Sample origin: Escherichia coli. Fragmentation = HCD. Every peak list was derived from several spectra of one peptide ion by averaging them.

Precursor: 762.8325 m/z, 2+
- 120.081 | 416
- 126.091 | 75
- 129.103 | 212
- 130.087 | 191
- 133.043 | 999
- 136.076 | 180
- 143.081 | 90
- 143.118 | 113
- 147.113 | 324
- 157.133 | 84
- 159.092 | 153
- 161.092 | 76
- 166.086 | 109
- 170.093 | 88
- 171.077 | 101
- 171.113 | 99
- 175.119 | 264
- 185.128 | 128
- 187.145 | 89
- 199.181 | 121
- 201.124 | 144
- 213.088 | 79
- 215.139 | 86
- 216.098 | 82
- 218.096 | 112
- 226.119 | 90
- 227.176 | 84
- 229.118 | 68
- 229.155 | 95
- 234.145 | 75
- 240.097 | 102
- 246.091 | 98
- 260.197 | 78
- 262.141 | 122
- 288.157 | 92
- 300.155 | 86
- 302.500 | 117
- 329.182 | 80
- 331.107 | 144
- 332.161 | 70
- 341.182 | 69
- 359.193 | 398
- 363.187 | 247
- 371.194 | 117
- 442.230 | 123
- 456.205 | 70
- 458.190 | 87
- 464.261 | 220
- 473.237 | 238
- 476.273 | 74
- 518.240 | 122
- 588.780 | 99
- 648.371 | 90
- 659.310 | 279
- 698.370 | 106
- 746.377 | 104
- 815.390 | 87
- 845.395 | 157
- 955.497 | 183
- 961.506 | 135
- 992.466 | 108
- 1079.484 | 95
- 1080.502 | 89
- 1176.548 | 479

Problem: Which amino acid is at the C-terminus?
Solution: Lysine [K].

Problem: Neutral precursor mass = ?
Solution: In daltons, 1523.650, from (m/z − 1.00728) × 2.

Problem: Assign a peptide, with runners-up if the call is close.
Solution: TSC(cam)PSFWWNPDK
Confidence: 99%

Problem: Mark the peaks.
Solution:
* 120.081 = imm F
* 129.103 = y1-H2O
* 130.087 = y1-NH3
* 133.043 = imm C(cam)
* 147.113 = y1
* 159.092 = imm W
* 161.092 = a2
* 171.077 = b2-H2O
* 262.141 = y2
* 331.107 = b3-H2O
* 332.161 = PSF internal
* 341.182 = y3-H2O
* 359.193 = y3
* 456.205 = y4-NH3
* 473.237 = y4
* 518.240 = PSFW internal
* 588.780 = y9 2+
* 659.310 = y5
* 845.395 = y6
* 992.466 = y7
* 1176.548 = y9

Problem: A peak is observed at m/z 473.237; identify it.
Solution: m/z 473.237 = y4; the last 4 residues (NPDK), charge 1+.

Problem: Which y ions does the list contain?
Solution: y1, y2, y3, y4, y5, y6, y7 and y9.

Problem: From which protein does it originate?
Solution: Succinate dehydrogenase iron-sulfur subunit (sdhB, P07014), residues 157 to 168.